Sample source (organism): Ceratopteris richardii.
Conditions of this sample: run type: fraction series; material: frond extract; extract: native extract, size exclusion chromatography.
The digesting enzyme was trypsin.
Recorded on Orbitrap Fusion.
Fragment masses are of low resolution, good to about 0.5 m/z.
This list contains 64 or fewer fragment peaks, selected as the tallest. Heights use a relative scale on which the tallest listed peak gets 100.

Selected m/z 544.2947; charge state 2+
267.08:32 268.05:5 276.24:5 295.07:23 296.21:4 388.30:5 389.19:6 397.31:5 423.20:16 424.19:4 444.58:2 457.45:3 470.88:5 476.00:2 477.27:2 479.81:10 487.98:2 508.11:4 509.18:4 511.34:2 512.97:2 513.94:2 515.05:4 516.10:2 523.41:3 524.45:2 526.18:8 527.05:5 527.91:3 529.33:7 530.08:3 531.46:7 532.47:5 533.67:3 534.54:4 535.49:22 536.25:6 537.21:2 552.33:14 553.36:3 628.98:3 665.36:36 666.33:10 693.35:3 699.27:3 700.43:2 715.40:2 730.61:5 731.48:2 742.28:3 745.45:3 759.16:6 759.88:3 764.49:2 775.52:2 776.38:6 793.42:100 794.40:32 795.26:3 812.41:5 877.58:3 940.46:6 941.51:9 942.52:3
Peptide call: FFQIYLEK (99%)
Modifications: none
Formula: C55H78N10O13
Explained intensity: 67%
Bonds covered: 7 of 7
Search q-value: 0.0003
Residues the ladder does not order: none
Assigned peaks:
ion	m/z
a2	267.08
y2	276.24
b2	295.07
y3	389.19
b3	423.20
b3 isotope	424.19
prec-H2O++	535.49
y4	552.33
y4 isotope	553.36
y5	665.36
y5 isotope	666.33
b5	699.27
y6-H2O	775.52
y6-NH3	776.38
y6	793.42
y6 isotope	794.40
b6	812.41
y7	940.46
b7	941.51
b7 isotope	942.52